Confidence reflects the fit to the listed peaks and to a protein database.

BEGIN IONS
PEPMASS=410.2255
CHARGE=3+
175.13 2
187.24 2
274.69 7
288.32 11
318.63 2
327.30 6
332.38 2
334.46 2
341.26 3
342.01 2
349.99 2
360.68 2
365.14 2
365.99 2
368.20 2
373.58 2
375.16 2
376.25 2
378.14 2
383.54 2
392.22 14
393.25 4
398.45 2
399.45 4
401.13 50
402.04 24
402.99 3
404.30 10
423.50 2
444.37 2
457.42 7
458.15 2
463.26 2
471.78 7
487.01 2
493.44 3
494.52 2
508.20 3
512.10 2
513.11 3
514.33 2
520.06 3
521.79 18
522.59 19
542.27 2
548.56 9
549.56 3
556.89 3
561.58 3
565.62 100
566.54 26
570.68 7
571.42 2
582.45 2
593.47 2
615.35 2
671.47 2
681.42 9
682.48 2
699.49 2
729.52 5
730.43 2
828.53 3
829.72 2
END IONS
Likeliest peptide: VSGHGGWFLLR [very strong, 99%]
Modifications: none
Explained intensity: 52%
Bonds covered: 6 of 10
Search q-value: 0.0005
Measured neutral mass: 1227.655 Da
Identified fragments:
565.62  y(10)++
401.13  y(3)
521.79  y(9)++
288.32  y(2)
404.30  parent-H2O+++
681.42  b(7)
548.56  y(4)
828.53  b(8)
549.56  y(4) 13C
341.26  b(7)++
493.44  y(8)++
187.24  b(2)
829.72  b(8) 13C
682.48  b(7) 13C

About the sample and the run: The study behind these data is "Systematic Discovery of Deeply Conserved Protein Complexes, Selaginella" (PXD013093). The origin of the sample is Selaginella moellendorffii. Sample conditions: run type: fraction series; material: green tissue; extract: native protein extract, size exclusion chromatography; fraction: SEC fraction 23. Enzyme: trypsin. Spectrometer: Orbitrap Fusion Lumos. Fragment m/z values are accurate only to about 0.5.